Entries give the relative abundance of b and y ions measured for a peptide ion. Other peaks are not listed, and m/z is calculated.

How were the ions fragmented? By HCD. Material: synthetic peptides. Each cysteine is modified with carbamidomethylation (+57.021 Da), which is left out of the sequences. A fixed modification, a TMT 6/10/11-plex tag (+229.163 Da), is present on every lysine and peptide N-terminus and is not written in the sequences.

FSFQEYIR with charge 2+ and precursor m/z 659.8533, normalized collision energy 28
175.119 889 y1
288.203 70 y2
377.239 400 b1
451.266 659 y3
464.271 160 b2
611.339 160 b3
708.367 70 y5
739.398 250 b4
855.436 170 y6
868.440 999 b5
942.468 460 y7
1031.504 559 b6
1144.588 400 b7

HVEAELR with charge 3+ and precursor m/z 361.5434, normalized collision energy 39
175.119 470 y1
184.118 170 b1++
288.203 460 y2
298.174 40 b3++
333.692 10 b4++
367.229 999 b1
417.246 90 y3
466.298 100 b2
488.283 220 y4
595.340 40 b3
617.325 160 y5
716.394 20 y6

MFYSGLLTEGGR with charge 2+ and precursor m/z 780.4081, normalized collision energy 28
175.119 230 y1
289.162 929 y3
361.211 999 b1
418.204 80 y4
508.279 599 b2
519.252 140 y5
632.336 120 y6
671.342 350 b3
745.420 60 y7
802.442 240 y8
815.396 220 b5
889.474 410 y9
928.480 370 b6
1041.564 310 b7
1052.537 440 y10
1142.612 170 b8
1199.605 749 y11
1271.654 390 b9
1385.697 140 b11

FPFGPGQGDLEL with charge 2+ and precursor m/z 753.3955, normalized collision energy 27
132.102 30 y1
261.145 140 y2
374.229 60 y3
377.239 729 b1
474.291 50 b2
546.277 30 y5
621.360 999 b3
674.336 30 y6
678.381 949 b4
775.434 30 b5
828.410 150 y8
832.456 190 b6
885.431 210 y9
960.514 450 b7
1017.536 120 b8
1129.552 150 y11
1132.562 759 b9
1245.646 360 b10
1374.689 50 b11

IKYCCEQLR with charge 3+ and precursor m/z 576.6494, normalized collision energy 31
175.119 689 y1
288.203 50 y2
343.254 160 b1
350.760 240 b2++
416.262 240 y3
432.291 180 b3++
512.307 280 b4++
592.322 220 b5++
656.843 719 b6++
693.347 430 y8++
705.335 120 y5
720.873 999 b7++
777.415 589 b8++
865.365 120 y6
1028.429 150 y7

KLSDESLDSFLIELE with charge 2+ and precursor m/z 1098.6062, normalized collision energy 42
148.060 60 y1
261.145 30 y2
587.428 110 b1
616.369 130 b7++
673.882 999 b8++
700.512 40 b2
717.398 480 b9++
787.544 30 b3
790.932 70 b10++
847.474 10 b11++
902.571 110 b4
1031.614 40 b5
1118.646 50 b6
1231.730 20 b7
1346.757 70 b8
1433.789 30 b9

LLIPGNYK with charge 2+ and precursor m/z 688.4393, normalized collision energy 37
343.254 539 b1
376.276 150 y1
404.232 30 y5++
456.338 989 b2
539.339 90 y2
569.422 529 b3
653.382 60 y3
710.403 80 y4
723.497 10 b5
807.456 999 y5
837.540 20 b6
920.540 110 y6
1033.624 60 y7

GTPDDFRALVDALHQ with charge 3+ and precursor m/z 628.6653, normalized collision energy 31
147.076 140 y1
284.135 350 y2
388.239 50 b2
397.219 20 y3
468.257 70 y4
509.761 20 b7++
545.280 10 b8++
583.283 20 y5
585.325 559 y10++
600.319 110 b4
601.822 20 b9++
642.838 70 y11++
651.356 20 b10++
682.352 20 y6
708.870 370 b11++
715.346 569 b5
744.388 460 b12++
800.930 999 b13++
866.473 10 y8
869.460 100 b14++

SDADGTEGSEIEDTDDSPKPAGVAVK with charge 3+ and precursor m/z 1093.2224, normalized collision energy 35
317.202 120 b1
376.276 559 y1
432.229 490 b2
475.344 210 y2
503.266 100 b3
546.381 290 y3
614.413 80 y8++
618.293 879 b4
645.450 60 y4
662.939 420 y9++
675.315 120 b5
702.471 200 y5
706.456 999 y10++
763.969 260 y11++
773.508 60 y6
776.362 110 b6
821.482 30 y12++
870.561 889 y7
872.006 240 y13++
905.405 230 b7
929.520 90 y14++
962.426 100 b8
994.041 40 y15++
1049.458 100 b9
1178.501 190 b10
1187.131 60 y19++
1204.553 190 b19++
1227.819 60 y8
1291.585 150 b11
1324.872 120 y9
1330.687 100 y22++
1411.904 60 y10
1420.628 110 b12
1423.719 60 y24++
1535.655 170 b13
1751.729 100 b15
1866.756 170 b16

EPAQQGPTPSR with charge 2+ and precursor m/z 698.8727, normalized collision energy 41
175.119 240 y1
359.213 739 b1
456.266 80 b2
527.303 150 b3
557.304 80 y5
614.326 130 y6
655.361 170 b4
742.384 100 y7
783.420 150 b5
840.441 150 b6
941.480 80 y9
1038.533 999 y10
1222.627 60 b10

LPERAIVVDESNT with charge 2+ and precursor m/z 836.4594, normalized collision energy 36
120.066 20 y1
234.108 70 y2
321.140 20 y3
343.254 549 b1
455.290 110 b6++
504.824 170 b7++
554.358 120 b8++
569.350 50 b3
611.871 999 b9++
676.393 250 b10++
719.909 140 b11++
725.451 20 b4
776.930 170 b12++
796.488 10 b5
909.572 30 b6
1008.640 50 b7
1103.569 20 y10
1107.709 40 b8
1222.736 100 b9
1329.664 140 y12
1351.778 30 b10
1438.810 10 b11